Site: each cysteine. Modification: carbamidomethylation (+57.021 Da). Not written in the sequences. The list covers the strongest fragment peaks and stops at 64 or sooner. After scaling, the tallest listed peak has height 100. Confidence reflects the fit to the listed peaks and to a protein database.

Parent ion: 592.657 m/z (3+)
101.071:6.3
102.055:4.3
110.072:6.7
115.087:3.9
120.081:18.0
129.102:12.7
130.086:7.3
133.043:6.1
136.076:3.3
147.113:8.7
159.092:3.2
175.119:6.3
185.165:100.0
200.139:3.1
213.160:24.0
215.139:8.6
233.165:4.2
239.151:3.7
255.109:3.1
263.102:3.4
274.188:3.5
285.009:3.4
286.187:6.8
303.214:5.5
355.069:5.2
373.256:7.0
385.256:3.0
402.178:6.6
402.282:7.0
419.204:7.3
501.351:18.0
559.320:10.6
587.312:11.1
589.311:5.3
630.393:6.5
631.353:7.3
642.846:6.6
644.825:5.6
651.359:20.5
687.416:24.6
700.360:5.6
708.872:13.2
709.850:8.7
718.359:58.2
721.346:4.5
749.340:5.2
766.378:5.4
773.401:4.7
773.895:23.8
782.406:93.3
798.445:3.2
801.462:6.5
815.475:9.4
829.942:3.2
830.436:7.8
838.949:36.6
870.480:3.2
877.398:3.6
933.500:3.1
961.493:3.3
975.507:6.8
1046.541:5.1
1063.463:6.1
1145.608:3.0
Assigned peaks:
  147.113 y1 +K
  303.214 y2 +R
  402.282 y3 +V
  501.351 y4 +V
  630.393 y5 +E
  687.416 y6 +G
  815.475 y7 +Q
  975.507 y8 +C
  1046.541 y9 +A
  1145.608 y10 +V
  651.359 y11²⁺ +R
  708.872 y12²⁺ +D
  782.406 y13²⁺ +F
  838.949 y14²⁺ +L
  213.160 b2 +VL
  631.353 b5 +FDR
  801.462 b7 +VA
  961.493 b8 +C
  129.102 y1-H2O
  130.086 y1-NH3
  286.187 y2-NH3
  385.256 y3-NH3
  798.445 y7-NH3
  642.846 y11-NH3²⁺
  700.360 y12-NH3²⁺
  773.401 y13-H2O²⁺
  773.895 y13-NH3²⁺
  829.942 y14-H2O²⁺
  830.436 y14-NH3²⁺
  185.165 a2
  933.500 a8
  263.102 int(FD)
  419.204 int(FDR)
  101.071 Q immonium
  102.055 E immonium
  120.081 F immonium
  133.043 C(cam) immonium
Leading candidate: VLFDRVACQGEVVRK
Chance of being right: 99%
Modifications: only the fixed ones
Calculated monoisotopic mass: 1774.9512 Da
Share of listed intensity explained: 73%
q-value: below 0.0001
From protein: Bifunctional glutamate/proline--tRNA ligase (Eprs1, Q8CGC7)
Residues: 903-917
Taxon: Mus musculus
Observed mass: 1774.949 Da
Order not shown by the fragments: none

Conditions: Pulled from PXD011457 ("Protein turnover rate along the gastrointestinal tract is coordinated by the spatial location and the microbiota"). This one is from Mus musculus. Experimental condition: fraction: SAX fraction pH 11. Protease used: trypsin. The spectra were recorded with HCD fragmentation.